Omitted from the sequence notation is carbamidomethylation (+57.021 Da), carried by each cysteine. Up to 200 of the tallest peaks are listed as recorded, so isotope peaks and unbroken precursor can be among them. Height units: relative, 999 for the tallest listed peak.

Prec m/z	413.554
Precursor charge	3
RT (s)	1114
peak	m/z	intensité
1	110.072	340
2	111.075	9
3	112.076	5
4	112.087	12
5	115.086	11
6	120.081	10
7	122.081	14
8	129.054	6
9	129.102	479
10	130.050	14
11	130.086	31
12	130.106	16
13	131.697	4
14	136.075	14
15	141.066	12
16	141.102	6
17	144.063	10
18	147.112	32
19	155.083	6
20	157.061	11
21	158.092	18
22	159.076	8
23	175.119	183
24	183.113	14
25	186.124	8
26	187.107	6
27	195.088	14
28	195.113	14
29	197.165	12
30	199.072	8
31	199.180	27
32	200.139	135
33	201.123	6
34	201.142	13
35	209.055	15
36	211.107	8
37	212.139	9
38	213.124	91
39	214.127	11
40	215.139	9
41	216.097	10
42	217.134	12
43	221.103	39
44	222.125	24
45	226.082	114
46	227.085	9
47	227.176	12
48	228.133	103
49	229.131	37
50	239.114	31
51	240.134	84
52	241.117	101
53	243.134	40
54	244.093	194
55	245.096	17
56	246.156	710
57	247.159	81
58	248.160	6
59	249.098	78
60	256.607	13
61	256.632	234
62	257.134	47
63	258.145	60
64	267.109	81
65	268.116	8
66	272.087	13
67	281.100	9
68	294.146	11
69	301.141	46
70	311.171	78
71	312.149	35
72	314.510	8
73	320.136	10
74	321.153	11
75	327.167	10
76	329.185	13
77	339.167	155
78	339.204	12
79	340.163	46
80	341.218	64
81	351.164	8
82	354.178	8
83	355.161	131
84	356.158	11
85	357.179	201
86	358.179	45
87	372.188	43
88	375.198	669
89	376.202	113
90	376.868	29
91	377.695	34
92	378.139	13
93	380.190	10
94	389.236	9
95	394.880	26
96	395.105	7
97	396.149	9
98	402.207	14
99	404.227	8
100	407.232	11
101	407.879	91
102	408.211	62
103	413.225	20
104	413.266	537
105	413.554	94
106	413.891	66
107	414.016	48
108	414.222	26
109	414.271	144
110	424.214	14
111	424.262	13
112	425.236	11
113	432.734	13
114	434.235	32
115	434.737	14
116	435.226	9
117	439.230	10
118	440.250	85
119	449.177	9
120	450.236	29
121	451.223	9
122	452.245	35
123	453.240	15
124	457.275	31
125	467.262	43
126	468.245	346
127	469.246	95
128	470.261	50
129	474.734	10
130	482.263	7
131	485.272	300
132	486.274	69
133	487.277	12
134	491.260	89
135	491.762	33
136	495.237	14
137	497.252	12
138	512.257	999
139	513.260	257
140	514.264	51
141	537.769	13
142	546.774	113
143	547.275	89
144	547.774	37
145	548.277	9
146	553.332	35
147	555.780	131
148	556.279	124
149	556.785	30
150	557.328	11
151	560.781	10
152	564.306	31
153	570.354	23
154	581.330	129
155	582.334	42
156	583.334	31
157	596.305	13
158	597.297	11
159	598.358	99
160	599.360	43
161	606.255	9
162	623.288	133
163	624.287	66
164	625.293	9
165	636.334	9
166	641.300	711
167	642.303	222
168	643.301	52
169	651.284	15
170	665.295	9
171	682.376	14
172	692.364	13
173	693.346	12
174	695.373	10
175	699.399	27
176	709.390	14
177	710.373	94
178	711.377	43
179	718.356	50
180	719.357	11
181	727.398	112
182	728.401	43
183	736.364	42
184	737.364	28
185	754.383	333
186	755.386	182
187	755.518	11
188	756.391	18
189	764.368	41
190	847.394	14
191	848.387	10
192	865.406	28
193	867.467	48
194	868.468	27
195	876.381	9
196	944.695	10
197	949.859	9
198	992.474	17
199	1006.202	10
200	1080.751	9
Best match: KENLLEHEAR [very strong]
Monoisotopic mass: 1237.6415 Da
Share of listed intensity explained: 78%
Backbone bonds with an ion: 9 of 9
Organism: Homo sapiens
Measured neutral mass: 1237.640 Da
Fragment matches:
m/z 512.26: y4
m/z 641.30: y5
m/z 246.16: y2
m/z 375.20: y3
m/z 468.25: b4-NH3
m/z 110.07: immonium H
m/z 754.38: y6
m/z 485.27: b4
m/z 513.26: y4 isotope
m/z 256.63: y4++
m/z 642.30: y5 isotope
m/z 357.18: internal ENL
m/z 244.09: internal EN
m/z 175.12: y1
m/z 755.39: y6 isotope
m/z 339.17: internal ENL-H2O
m/z 200.14: internal NL-CO
m/z 623.29: y5-H2O
m/z 355.16: b3-NH3
m/z 555.78: y9++
m/z 581.33: b5-NH3
m/z 556.28: y9++ isotope
m/z 226.08: internal EN-H2O
m/z 546.77: y9-H2O++
m/z 376.20: y3 isotope
m/z 727.40: b6
m/z 228.13: internal NL
m/z 241.12: b2-NH3
m/z 598.36: b5
m/z 469.25: b4-NH3 isotope
m/z 710.37: b6-NH3
m/z 413.55: p+++
m/z 407.88: p-NH3+++
m/z 547.28: y9-H2O++ isotope
m/z 491.26: y8++
m/z 240.13: b2-H2O
m/z 247.16: y2 isotope
m/z 267.11: internal EH
m/z 249.10: internal EH-H2O
m/z 486.27: b4 isotope
m/z 413.89: p+++ isotope
m/z 624.29: y5-H2O isotope
m/z 341.22: internal NLL
m/z 408.21: p-NH3+++ isotope
m/z 258.15: b2
m/z 643.30: y5 2nd isotope
m/z 514.26: y4 2nd isotope
m/z 470.26: internal ENLL
m/z 867.47: y7
m/z 257.13: y4++ isotope
m/z 358.18: internal ENL isotope
m/z 711.38: b6-NH3 isotope
m/z 372.19: b3
m/z 467.26: b4-H2O
m/z 728.40: b6 isotope
m/z 599.36: b5 isotope
m/z 582.33: b5-NH3 isotope
m/z 243.13: internal LE
m/z 229.13: y2-NH3
m/z 547.77: y9-H2O++ 2nd isotope
m/z 312.15: y5-H2O++
m/z 377.70: y6++
m/z 491.76: y8++ isotope
m/z 434.24: y7++
m/z 239.11: internal EH-CO
m/z 583.33: b5-NH3 2nd isotope
m/z 457.28: a4
m/z 556.79: y9++ 2nd isotope
m/z 868.47: y7 isotope
m/z 699.40: a6
m/z 199.18: internal LL-CO
m/z 414.22: p+++ 2nd isotope
m/z 158.09: y1-NH3
m/z 756.39: y6 2nd isotope
m/z 245.10: internal EN isotope
m/z 424.21: b7-NH3++
m/z 709.39: b6-H2O
m/z 434.74: y7++ isotope
m/z 432.73: b7++
m/z 378.14: internal EHE-H2O
m/z 201.14: internal NL-CO isotope
m/z 497.25: b8++
m/z 487.28: b4 2nd isotope
m/z 227.18: internal LL
m/z 112.09: immonium R-NH3
m/z 425.24: y7-H2O++
m/z 321.15: y5++
m/z 216.10: internal EN-CO
m/z 380.19: internal LEH
m/z 625.29: y5-H2O 2nd isotope
m/z 111.08: immonium H isotope
m/z 215.14: internal LE-CO
m/z 396.15: internal EHE
m/z 548.28: y9-H2O++ 3rd isotope
m/z 227.09: internal EN-H2O isotope
m/z 354.18: b3-H2O
m/z 248.16: y2 2nd isotope

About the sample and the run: Origin (species): Homo sapiens. The digestion used trypsin. The peptide ions were fragmented by HCD.